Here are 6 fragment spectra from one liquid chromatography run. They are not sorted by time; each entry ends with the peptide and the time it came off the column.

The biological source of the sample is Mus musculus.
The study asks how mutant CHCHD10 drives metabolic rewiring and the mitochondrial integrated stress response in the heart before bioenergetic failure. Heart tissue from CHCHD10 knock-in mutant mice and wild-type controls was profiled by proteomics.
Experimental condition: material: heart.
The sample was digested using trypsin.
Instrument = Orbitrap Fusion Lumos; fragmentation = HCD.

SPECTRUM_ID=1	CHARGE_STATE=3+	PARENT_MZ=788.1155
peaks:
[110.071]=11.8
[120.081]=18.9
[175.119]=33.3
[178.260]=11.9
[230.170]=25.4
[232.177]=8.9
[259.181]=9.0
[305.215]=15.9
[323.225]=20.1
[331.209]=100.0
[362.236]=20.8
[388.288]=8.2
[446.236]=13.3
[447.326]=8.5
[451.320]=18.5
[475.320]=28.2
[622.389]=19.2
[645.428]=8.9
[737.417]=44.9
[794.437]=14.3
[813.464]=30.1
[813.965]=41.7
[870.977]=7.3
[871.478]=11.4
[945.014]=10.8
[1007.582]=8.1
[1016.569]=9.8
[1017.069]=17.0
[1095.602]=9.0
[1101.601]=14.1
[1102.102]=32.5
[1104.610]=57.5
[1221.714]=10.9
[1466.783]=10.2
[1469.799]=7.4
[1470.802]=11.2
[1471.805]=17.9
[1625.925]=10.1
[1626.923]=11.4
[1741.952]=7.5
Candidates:
1) (tmtpro)-GIFN(deam)GFSITLK(tmtpro)EDGVR | 0.99
Fragment ions:
m/z 331.209: y3
m/z 737.417: b4
m/z 813.965: y12++ M+1
m/z 175.119: y1
m/z 813.464: y12++
m/z 475.320: b2
m/z 362.236: b1
m/z 622.389: b3
m/z 120.081: imm. F
m/z 1017.069: b13++ M+1
m/z 305.215: tag ion
m/z 794.437: b5
m/z 446.236: y4
m/z 1626.923: y12 M+1
m/z 871.478: y13++ M+1
m/z 1221.714: y8
m/z 1625.925: y12
m/z 1016.569: b13++
m/z 447.326: a2
m/z 1007.582: y6
m/z 870.977: y13++
RT: 93.0 min

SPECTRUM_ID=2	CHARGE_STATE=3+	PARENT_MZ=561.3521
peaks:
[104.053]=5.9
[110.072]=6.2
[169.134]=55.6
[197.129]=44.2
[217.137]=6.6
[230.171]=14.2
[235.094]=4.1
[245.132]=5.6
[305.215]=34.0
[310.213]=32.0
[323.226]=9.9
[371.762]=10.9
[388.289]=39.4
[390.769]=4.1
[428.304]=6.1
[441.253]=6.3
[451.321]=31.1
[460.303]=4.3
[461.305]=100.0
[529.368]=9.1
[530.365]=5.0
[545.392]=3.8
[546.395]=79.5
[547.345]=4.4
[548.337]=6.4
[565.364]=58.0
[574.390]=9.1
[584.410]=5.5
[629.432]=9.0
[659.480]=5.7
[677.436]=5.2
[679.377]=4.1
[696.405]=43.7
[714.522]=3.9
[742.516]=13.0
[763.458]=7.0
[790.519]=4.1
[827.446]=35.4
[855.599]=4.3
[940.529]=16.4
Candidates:
1) IK(tmtpro)PVLMMNK(tmtpro) | 0.99
Fragment ions:
m/z 546.395: b2
m/z 565.364: y2
m/z 169.134: PV-CO internal
m/z 197.129: PV internal
m/z 696.405: y3
m/z 827.446: y4
m/z 305.215: tag ion
m/z 310.213: PVL internal
m/z 451.321: y1
m/z 940.529: y5
m/z 742.516: b4
m/z 371.762: b4++
m/z 529.368: b2-NH3
m/z 629.432: K(tmtpro)PV internal
m/z 217.137: LM-CO internal
m/z 548.337: y2-NH3
m/z 441.253: PVLM internal
m/z 428.304: b5++
m/z 104.053: imm. M
m/z 245.132: LM internal
m/z 530.365: K(tmtpro)P internal
m/z 855.599: b5
m/z 679.377: y3-NH3
m/z 714.522: a4
RT: 52.2 min

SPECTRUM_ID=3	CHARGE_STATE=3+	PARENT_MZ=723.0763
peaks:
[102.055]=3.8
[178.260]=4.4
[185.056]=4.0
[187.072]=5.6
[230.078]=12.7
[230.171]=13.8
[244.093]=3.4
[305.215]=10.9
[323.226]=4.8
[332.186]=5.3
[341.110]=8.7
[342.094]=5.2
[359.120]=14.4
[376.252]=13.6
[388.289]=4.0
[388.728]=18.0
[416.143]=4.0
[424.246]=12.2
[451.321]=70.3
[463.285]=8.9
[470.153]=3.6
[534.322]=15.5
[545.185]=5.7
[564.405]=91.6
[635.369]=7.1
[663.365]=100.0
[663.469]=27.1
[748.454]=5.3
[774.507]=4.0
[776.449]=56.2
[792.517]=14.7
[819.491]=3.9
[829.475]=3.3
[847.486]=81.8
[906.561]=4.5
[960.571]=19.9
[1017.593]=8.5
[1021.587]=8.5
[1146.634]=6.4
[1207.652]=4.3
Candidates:
1) (tmtpro)-ASAELALGEN(deam)NEVLK(tmtpro) | 0.85
2) (tmtpro)-ASAELALGENN(deam)EVLK(tmtpro) | 0.10
The site of the modification is ambiguous.
Fragment ions, taking the likeliest candidate:
m/z 663.365: b4
m/z 564.405: y2
m/z 847.486: b6
m/z 451.321: y1
m/z 776.449: b5
m/z 663.469: y3
m/z 960.571: b7
m/z 534.322: b3
m/z 792.517: y4
m/z 359.120: EN(deam)N internal
m/z 376.252: b1
m/z 230.078: N(deam)N internal
m/z 305.215: tag ion
m/z 463.285: b2
m/z 341.110: EN(deam)N-H2O internal
m/z 1021.587: y6
m/z 1017.593: b8
m/z 635.369: a4
m/z 1146.634: b9
m/z 187.072: GE internal
m/z 748.454: a5
m/z 906.561: y5
m/z 1207.652: y8
m/z 416.143: GEN(deam)N internal
m/z 774.507: y4-H2O
m/z 819.491: a6
m/z 102.055: imm. E
m/z 244.093: NE internal
m/z 829.475: b6-H2O
RT: 64.4 min

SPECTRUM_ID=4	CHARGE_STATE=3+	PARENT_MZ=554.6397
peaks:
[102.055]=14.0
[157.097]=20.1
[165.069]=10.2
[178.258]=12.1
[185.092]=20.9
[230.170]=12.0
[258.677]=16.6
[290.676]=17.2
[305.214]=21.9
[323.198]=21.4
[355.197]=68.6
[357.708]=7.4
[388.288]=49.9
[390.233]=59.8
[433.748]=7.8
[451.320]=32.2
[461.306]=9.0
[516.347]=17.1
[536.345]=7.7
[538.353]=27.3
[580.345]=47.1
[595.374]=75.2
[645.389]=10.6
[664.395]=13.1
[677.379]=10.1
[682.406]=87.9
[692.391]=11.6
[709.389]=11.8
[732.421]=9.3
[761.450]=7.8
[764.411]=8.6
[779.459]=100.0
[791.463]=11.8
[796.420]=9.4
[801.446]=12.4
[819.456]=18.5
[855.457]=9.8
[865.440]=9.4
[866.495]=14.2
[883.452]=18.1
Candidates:
1) M(ox)K(tmtpro)ESSPSGSK(tmtpro) | 0.99
Fragment ions:
m/z 779.459: y5
m/z 682.406: y4
m/z 595.374: y3
m/z 355.197: b3++
m/z 390.233: y5++
m/z 580.345: b2
m/z 451.320: y1
m/z 538.353: y2
m/z 305.214: tag ion
m/z 185.092: SP internal
m/z 157.097: SP-CO internal
m/z 819.456: b5-CH4SO
m/z 883.452: b5
m/z 290.676: b2++
m/z 516.347: b2-CH4SO
m/z 866.495: y6
m/z 102.055: imm. E
m/z 664.395: y4-H2O
m/z 709.389: b3
m/z 645.389: b3-CH4SO
m/z 855.457: a5
m/z 865.440: b5-H2O
m/z 796.420: b4
m/z 732.421: b4-CH4SO
m/z 433.748: y6++
m/z 761.450: y5-H2O
RT: 10.7 min

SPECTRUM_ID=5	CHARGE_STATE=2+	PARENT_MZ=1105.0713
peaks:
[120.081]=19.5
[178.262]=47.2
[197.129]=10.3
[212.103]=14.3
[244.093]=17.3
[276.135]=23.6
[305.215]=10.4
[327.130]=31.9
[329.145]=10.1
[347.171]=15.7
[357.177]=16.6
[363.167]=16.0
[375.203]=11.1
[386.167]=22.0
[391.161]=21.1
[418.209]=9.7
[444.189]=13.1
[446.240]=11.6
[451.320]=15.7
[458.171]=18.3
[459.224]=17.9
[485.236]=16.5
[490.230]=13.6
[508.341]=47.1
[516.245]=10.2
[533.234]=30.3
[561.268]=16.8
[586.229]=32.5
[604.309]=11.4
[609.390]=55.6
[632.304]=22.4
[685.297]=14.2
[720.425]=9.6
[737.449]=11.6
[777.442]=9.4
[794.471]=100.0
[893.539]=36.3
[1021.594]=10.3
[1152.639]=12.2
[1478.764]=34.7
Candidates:
1) AAVDAGFVPNDMQVGQTGK(tmtpro) | 0.99
Fragment ions:
m/z 794.471: y5
m/z 609.390: y3
m/z 508.341: y2
m/z 893.539: y6
m/z 1478.764: y11
m/z 586.229: PNDMQ internal
m/z 327.130: PND internal
m/z 276.135: AGF internal
m/z 632.304: b7
m/z 391.161: DAGF internal
m/z 120.081: imm. F
m/z 458.171: PNDM internal
m/z 244.093: DAG internal
m/z 357.177: b4
m/z 485.236: b6
m/z 451.320: y1
m/z 212.103: PN internal
m/z 685.297: PNDMQV internal
m/z 1152.639: y8
m/z 737.449: y4
m/z 604.309: a7
m/z 375.203: AGFV internal
m/z 305.215: tag ion
m/z 1021.594: y7
m/z 197.129: VP internal
m/z 720.425: y4-NH3
m/z 777.442: y5-NH3
RT: 55.9 min

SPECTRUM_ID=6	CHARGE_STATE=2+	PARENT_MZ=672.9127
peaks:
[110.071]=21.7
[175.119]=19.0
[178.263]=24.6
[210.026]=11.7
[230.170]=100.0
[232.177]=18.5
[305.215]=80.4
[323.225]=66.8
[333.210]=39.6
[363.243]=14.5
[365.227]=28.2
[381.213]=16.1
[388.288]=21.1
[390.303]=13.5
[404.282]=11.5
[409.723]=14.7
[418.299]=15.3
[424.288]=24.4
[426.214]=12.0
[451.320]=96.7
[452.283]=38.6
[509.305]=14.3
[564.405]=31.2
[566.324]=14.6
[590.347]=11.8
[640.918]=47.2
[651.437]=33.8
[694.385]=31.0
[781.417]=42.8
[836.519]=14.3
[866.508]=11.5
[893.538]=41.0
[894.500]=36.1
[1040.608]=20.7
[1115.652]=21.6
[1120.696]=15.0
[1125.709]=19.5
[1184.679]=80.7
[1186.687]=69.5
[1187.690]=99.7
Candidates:
1) (tmtpro)-FGGQSLK(tmtpro) | 0.99
Fragment ions:
m/z 451.320: y1
m/z 305.215: tag ion
m/z 781.417: b5
m/z 893.538: y6
m/z 452.283: b1
m/z 894.500: b6
m/z 651.437: y3
m/z 564.405: y2
m/z 694.385: b4
m/z 424.288: a1
m/z 566.324: b3
m/z 509.305: b2
m/z 836.519: y5
m/z 866.508: a6
RT: 43.8 min